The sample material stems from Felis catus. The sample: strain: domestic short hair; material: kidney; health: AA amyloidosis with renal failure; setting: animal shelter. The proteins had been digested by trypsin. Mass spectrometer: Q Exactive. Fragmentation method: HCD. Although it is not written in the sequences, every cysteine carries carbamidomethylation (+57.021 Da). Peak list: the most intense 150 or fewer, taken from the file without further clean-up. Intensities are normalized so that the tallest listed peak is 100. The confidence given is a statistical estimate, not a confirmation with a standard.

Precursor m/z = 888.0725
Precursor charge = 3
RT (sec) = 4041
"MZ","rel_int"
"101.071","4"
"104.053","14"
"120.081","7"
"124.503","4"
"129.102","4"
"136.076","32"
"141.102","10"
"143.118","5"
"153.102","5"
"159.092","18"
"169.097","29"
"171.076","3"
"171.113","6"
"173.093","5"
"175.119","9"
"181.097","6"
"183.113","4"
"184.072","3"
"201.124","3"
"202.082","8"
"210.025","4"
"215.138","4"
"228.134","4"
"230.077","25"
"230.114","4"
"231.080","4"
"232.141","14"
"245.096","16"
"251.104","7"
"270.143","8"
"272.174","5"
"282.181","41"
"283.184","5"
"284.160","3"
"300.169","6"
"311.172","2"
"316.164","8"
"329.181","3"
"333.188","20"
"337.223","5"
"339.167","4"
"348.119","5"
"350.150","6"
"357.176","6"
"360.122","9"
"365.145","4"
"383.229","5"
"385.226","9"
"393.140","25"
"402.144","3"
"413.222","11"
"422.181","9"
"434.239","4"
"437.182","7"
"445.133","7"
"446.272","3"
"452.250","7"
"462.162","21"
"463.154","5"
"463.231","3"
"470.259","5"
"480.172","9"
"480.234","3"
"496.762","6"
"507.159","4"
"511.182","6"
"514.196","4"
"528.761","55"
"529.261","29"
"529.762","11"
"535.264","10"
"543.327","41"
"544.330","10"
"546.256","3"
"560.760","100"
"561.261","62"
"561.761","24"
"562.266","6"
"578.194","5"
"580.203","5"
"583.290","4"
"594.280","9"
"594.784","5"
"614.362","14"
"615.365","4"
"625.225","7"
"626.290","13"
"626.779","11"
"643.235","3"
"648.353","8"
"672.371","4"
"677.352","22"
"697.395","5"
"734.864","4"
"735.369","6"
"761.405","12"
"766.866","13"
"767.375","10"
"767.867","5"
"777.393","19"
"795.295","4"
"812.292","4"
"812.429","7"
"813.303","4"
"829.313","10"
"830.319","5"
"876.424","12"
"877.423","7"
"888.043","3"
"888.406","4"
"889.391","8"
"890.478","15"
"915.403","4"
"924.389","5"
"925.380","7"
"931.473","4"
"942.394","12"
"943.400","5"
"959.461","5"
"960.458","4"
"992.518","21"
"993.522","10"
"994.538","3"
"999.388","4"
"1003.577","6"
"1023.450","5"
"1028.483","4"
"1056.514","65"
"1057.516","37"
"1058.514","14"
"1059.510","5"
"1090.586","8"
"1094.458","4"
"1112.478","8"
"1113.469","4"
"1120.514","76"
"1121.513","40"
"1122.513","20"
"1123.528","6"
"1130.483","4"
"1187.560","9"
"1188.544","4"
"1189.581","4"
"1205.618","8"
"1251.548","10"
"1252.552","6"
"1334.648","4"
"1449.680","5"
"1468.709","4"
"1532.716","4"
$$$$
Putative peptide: NDYSYWLSTPALMPM[Oxidation]DM[Oxidation]APITGR
Estimated confidence: 99%
Not ruled out: none in contention
Chemical formula: C117H176N28O37S3 | Explained intensity: 74% | Backbone bonds with an ion: 18 of 22 | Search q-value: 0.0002 | From protein: Collagen IV NC1 domain-containing protein (COL4A3, A0ABI7ZXJ9) | Precursor neutral mass: 2661.196 Da
Ions assigned: 175.119 y1, 232.141 y2, 333.188 y3, 446.272 y4, 543.327 y5, 614.362 y6, 761.405 y7, 876.424 y8, 1023.450 y9, 1120.514 y10, 560.760 y10 2+, 1251.548 y11, 1532.716 y14, 766.866 y14 2+, 230.077 b2, 393.140 b3, 480.172 b4, 643.235 b5, 829.313 b6, 942.394 b7, 1130.483 b9, 316.164 y3-NH3, 697.395 y7-CH4SO, 812.429 y8-CH4SO, 959.461 y9-CH4SO, 1056.514 y10-CH4SO, 528.761 y10-CH4SO 2+, 1187.560 y11-CH4SO, 734.864 y14-CH4SO 2+, 462.162 b4-H2O, 625.225 b5-H2O, 812.292 b6-NH3, 924.389 b7-H2O, 925.380 b7-NH3, 1112.478 b9-H2O, 202.082 a2, 365.145 a3, 141.102 int. PA-CO, 169.097 int. PA, 183.113 int. LS-H2O, 201.124 int. LS, 215.138 int. IT, 245.096 int. PM[Oxidation], 251.104 int. YS, 270.143 int. TPA, 272.174 int. WL-CO, 282.181 int. PAL, 300.169 int. WL, 350.150 int. YW, 357.176 int. STPA, 360.122 int. PM[Oxidation]D, 383.229 int. TPAL, 413.222 int. PALM, 437.182 int. SYW, 463.231 int. YWL, 507.159 int. PM[Oxidation]DM[Oxidation], 578.194 int. PM[Oxidation]DM[Oxidation]A, 104.053 imm M, 136.076 imm Y, 159.092 imm W, 231.080 b2 iso1, 283.184 int. PAL iso1, 529.261 y10-CH4SO 2+ iso1, 529.762 y10-CH4SO 2+ iso2, 544.330 y5 iso1, 561.261 y10 2+ iso1, 561.761 y10 2+ iso2, 562.266 y10 2+ iso3, 615.365 y6 iso1, 735.369 y14-CH4SO 2+ iso1, 767.375 y14 2+ iso1, 830.319 b6 iso1, 877.423 y8 iso1, 943.400 b7 iso1, 960.458 y9-CH4SO iso1, 1057.516 y10-CH4SO iso1, 1058.514 y10-CH4SO iso2, 1059.510 y10-CH4SO iso3, 1121.513 y10 iso1, 1122.513 y10 iso2, 1252.552 y11 iso1